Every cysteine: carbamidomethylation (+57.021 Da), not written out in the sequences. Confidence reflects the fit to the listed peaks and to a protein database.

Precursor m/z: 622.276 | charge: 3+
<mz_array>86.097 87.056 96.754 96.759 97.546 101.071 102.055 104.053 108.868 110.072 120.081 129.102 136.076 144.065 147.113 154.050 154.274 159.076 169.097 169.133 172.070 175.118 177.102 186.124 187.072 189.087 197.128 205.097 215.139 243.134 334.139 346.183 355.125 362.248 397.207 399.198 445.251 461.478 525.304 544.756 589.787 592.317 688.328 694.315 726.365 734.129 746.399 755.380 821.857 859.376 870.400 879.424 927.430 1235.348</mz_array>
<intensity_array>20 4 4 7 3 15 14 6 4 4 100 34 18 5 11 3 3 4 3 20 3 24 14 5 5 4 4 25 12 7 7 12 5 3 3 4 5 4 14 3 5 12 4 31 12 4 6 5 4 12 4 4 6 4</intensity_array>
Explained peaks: 175.118 is y1, 694.315 is y6, 879.424 is y8, 859.376 is y15^2, 205.097 is b2, 334.139 is b3, 821.857 is y14-18^2, 177.102 is a2, 159.076 is int GE-28, 186.124 is int GK, 187.072 is int GE, 101.071 is imm Q, 102.055 is imm E, 104.053 is imm M, 120.081 is imm F, 136.076 is imm Y
Candidate sequences:
1. FGEMYTEQGKPSGYDR (0.90)
Molecular formula: C81H117N21O28S
Backbone bonds with an ion: 6 of 15
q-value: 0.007
Residues the ladder does not order: M4-Q8, G9-K10, P11-D15

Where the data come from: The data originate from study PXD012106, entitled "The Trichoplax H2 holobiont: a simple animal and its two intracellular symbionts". The sample was obtained from Trichoplax sp. H2. Recorded for this sample: material: whole animals. The digestion used trypsin. Run on Q Exactive, fragmented with HCD.